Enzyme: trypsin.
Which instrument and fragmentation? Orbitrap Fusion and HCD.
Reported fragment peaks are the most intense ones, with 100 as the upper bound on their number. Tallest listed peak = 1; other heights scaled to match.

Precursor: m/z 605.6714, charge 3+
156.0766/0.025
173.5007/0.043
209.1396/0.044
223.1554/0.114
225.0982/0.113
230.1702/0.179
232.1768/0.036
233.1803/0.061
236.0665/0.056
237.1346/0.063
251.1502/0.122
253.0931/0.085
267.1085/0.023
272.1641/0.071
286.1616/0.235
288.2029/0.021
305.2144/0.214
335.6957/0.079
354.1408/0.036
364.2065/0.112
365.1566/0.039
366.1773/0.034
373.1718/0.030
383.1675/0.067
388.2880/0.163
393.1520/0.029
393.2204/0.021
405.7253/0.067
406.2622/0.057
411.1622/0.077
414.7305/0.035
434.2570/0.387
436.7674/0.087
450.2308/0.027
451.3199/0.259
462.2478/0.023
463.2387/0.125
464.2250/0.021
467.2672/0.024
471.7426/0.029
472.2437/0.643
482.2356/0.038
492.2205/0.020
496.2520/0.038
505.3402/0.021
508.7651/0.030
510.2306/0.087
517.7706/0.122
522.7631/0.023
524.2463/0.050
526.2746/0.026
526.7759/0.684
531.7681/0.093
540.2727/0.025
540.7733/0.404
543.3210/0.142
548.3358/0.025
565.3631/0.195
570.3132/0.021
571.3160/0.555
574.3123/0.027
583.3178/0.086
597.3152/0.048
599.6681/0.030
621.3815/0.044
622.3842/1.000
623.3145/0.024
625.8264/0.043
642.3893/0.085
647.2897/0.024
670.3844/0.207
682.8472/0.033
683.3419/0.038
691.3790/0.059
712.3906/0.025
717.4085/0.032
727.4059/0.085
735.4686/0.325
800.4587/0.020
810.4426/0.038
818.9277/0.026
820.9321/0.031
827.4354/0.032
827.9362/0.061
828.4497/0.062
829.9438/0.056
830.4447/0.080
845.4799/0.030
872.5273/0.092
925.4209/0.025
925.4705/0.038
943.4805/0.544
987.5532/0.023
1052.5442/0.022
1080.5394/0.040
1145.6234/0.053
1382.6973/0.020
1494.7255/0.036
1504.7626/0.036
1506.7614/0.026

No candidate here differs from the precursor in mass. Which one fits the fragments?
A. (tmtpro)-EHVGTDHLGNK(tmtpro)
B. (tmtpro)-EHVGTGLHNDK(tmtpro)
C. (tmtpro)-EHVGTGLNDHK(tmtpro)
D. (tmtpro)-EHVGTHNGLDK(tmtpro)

Option A, (tmtpro)-EHVGTDHLGNK(tmtpro). The b and y ion matches total 25 for A, 14 for B, 14 for C and 15 for D.

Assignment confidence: 0.99
Fragment matches:
622.3842: y3
472.2437: b6(2+)
571.3160: b2
943.4805: b6
540.7733: b7(2+)
434.2570: b1
735.4686: y4
451.3199: y1
286.1616: b2(2+)
305.2144: intact tag
670.3844: b3
565.3631: y2
543.3210: a2
463.2387: b6-18(2+)
251.1502: internal HL
223.1554: internal HL-28
225.0982: internal DH-28
364.2065: b4(2+)
531.7681: b7-18(2+)
872.5273: y5
436.7674: y5(2+)
727.4059: b4
253.0931: internal DH
642.3893: a3
335.6957: b3(2+)
411.1622: internal GTDH
405.7253: b5-18(2+)
237.1346: internal HV
828.4497: b5
691.3790: y10(2+)
406.2622: a1
1145.6234: y8
597.3152: b8(2+)
209.1396: internal HV-28
625.8264: b9(2+)
1080.5394: b7
810.4426: b5-18
925.4705: b6-18
354.1408: internal TDH
414.7305: b5(2+)
366.1773: internal DHL
682.8472: b10(2+)
599.6681: precursor-18(3+)
373.1718: internal VGTD
548.3358: y2-17
987.5532: y6
1052.5442: a7
800.4587: a5